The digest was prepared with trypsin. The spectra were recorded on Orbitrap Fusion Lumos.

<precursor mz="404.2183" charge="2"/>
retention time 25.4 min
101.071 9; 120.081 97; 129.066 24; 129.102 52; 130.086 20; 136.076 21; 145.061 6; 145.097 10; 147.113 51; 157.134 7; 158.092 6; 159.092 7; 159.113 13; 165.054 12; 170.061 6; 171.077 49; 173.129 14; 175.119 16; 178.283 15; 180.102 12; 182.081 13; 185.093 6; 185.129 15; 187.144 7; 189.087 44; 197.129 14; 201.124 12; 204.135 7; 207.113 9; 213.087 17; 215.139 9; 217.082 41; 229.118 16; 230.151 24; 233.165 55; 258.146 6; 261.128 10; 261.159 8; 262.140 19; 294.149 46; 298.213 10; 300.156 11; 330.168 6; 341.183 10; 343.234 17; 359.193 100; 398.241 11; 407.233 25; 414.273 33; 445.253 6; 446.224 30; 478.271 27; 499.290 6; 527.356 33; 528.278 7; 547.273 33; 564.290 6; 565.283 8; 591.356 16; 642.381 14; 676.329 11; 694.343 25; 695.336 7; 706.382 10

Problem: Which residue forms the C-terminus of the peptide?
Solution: Lysine, symbol K.

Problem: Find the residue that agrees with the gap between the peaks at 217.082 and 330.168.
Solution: The distance between the peaks is 113.086, which fits the residue mass of leucine or isoleucine (L/I), 113.084.

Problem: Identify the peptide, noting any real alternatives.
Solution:
  TDLALM[Oxidation]K (99%)

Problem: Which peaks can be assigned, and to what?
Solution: y1 +K = 147.113, y2 +M[Oxidation] = 294.149, y3 +L = 407.233, y4 +A = 478.271, y5 +L = 591.356, y6 +D = 706.382, b2 +TD = 217.082, b3 +L = 330.168, y1-18 = 129.102, y1-17 = 130.086, y2-64 = 230.151, y3-64 = 343.234, y4-64 = 414.273, y5-64 = 527.356, y6-64 = 642.381, a2 = 189.087, internal LAL = 298.213, internal DLA = 300.156, internal LALM[Oxidation] = 445.253

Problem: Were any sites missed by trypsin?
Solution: Zero missed sites.

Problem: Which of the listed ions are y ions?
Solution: y1, y2, y3, y4, y5 and y6.

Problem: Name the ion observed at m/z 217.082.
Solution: The peak at m/z 217.082 comes from b2, that is, the first 2 residues (TD), charge 1+.

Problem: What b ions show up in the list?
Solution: b2 and b3.